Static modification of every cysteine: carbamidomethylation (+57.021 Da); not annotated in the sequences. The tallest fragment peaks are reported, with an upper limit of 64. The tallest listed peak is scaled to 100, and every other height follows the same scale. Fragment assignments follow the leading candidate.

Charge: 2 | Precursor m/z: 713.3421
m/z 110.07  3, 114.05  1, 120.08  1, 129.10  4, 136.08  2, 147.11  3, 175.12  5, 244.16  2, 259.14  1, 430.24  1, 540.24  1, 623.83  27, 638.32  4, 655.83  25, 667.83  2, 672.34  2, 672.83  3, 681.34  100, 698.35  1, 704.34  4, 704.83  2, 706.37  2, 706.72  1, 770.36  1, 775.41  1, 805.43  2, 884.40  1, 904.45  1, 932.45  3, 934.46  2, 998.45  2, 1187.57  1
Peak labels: 120.08 [F immonium] | 175.12 [y1] | 259.14 [y2-NH3] | 430.24 [y4-CH4SO] | 540.24 [b9 2+] | 623.83 [y11-CH4SO 2+] | 638.32 [b6-H2O] | 655.83 [y11 2+] | 681.34 [precursor-CH4SO 2+] | 704.34 [precursor-H2O 2+] | 704.83 [precursor-NH3 2+] | 904.45 [a8] | 932.45 [b8] | 934.46 [y8-CH4SO] | 1187.57 [b11-CH4SO]
Proposed peptides:
1. DGVREVFEM[+15.9949]ATR, confident, 99%
Modifications: oxidation on M9
Elemental formula: C59H96N18O21S
Monoisotopic mass: 1424.6718 Da
Error: -1.5 ppm
Cleavages seen: 4 of 11
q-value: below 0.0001
Neutral mass: 1424.670 Da
Stretches of unproven order: G2-E8, A10-T11

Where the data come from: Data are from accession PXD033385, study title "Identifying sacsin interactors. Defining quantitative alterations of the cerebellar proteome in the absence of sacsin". The study covers Homo sapiens and Mus musculus. Mouse cerebellum lysed in 8 M urea, in-solution trypsin digestion, label-free nLC-ESI-MS/MS on Orbitrap Exploris 480; sacsin immunoprecipitation eluates from differentiated SH-SY5Y cells analysed on Q Exactive HF. Protease used: trypsin. Fragmented by HCD.